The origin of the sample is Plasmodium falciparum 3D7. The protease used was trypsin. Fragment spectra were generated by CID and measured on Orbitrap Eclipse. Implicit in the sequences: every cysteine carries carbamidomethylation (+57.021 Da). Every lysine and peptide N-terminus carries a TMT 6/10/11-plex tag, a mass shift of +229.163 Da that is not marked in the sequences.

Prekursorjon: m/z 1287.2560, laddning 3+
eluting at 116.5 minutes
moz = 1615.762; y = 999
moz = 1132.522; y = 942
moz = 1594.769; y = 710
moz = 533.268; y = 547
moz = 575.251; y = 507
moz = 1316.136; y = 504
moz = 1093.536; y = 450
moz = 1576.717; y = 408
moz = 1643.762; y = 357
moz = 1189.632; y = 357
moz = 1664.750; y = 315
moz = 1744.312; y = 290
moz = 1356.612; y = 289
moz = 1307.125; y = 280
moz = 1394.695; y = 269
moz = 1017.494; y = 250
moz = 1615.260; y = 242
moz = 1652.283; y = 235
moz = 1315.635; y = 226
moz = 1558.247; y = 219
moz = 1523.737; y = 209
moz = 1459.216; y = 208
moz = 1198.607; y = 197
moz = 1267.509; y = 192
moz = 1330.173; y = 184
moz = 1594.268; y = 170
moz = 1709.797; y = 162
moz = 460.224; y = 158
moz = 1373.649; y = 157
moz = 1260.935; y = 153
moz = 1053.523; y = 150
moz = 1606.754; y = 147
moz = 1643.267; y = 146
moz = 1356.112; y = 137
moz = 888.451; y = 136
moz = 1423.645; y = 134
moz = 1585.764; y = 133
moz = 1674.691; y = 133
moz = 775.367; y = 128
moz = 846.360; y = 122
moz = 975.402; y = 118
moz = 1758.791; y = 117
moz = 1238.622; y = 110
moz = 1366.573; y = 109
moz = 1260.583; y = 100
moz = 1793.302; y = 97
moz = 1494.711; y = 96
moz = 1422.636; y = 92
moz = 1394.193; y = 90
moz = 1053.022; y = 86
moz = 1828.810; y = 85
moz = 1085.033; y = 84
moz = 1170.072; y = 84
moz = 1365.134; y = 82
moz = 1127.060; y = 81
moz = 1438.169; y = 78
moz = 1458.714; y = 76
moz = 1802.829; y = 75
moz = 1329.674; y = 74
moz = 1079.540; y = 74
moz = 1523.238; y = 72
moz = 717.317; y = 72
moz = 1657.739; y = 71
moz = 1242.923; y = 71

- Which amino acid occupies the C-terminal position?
  Arginine (R)

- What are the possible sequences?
  DDDSLLEDQYSFGNKPIVYEEES[Phospho]DAGETR
Est. probability: 99%

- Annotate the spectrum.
  460.22: b2 | 533.27: y5 | 575.25: b3 | 717.32: y7-H3PO4 | 775.37: b5 | 846.36: y8-H3PO4 | 888.45: b6 | 975.40: y9-H3PO4 | 1017.49: b7 | 1053.02: y17-H3PO4²⁺ | 1053.52: y17-H3PO4²⁺ isotope | 1085.03: b15-NH3²⁺ | 1093.54: b15²⁺ | 1132.52: b8 | 1170.07: y19-H3PO4²⁺ | 1198.61: b17²⁺ | 1260.58: b9 | 1267.51: y11-H3PO4 | 1315.64: y21-H3PO4²⁺ | 1316.14: y21-H3PO4²⁺ isotope | 1329.67: b19²⁺ | 1330.17: b19²⁺ isotope | 1356.11: y21-NH3²⁺ | 1356.61: y21-NH3²⁺ isotope | 1366.57: y12-H3PO4 | 1394.19: b20²⁺ | 1394.70: b20²⁺ isotope | 1423.65: b10 | 1458.71: b21²⁺ | 1459.22: b21²⁺ isotope | 1523.24: b22²⁺ | 1523.74: b22²⁺ isotope | 1576.72: y14-H3PO4 | 1594.27: y26-H3PO4²⁺ | 1615.26: b24-H3PO4²⁺ | 1643.27: y26²⁺ | 1643.76: y26²⁺ isotope | 1657.74: b12 | 1674.69: y14 | 1828.81: b14

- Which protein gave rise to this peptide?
  Plasmodium RESA N-terminal domain-containing protein (PF3D7_1476300, Q8IK74), residues 520 to 548.

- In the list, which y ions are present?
  y5, y14 and y26.